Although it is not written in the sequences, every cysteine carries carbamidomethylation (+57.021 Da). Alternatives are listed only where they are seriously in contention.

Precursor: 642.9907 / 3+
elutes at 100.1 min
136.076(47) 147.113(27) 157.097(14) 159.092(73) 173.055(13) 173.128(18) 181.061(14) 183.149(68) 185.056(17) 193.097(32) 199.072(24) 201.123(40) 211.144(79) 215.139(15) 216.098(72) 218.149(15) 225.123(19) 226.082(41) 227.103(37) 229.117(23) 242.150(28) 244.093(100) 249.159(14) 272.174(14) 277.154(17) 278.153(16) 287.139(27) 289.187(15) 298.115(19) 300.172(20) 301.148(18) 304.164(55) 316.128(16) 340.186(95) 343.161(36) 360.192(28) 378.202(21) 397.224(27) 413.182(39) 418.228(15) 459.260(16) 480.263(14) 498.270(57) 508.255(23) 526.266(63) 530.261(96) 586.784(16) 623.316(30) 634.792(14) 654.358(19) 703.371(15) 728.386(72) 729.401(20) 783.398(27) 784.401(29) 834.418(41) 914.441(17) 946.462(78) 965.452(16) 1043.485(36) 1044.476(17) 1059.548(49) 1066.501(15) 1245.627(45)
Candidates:
1. NEVEPLWLYEHVEAAK (0.99)
Modifications: none
Formula: C89H131N21O27
Monoisotopic mass: 1925.9523 Da
Mass error: -1.1 ppm
Intensity explained: 46%
Bonds covered: 12 of 15
From protein: SAM domain-containing protein (NEMVEDRAFT_v1g244731, A7SEN6)
Protein's organism: Nematostella vectensis
Explained peaks: b2 = 244.093, EPL internal = 340.186, y8 = 946.462, immonium W = 159.092, y12^2+ = 728.386, a2 = 216.098, EPLW internal = 526.266, y9 = 1059.548, immonium Y = 136.076, y10 = 1245.627, b2-H2O = 226.082, y2-NH3 = 201.123, b3 = 343.161, y10^2+ = 623.316, y1 = 147.113, PLW internal = 397.224, y7 = 783.398, y6 = 654.358, y4 = 418.228, y3 = 289.187, y2 = 218.149

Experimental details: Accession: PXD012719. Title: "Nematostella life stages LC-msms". Taxon: Nematostella vectensis. Proteolysis: trypsin. Run on Q Exactive, fragmented with HCD.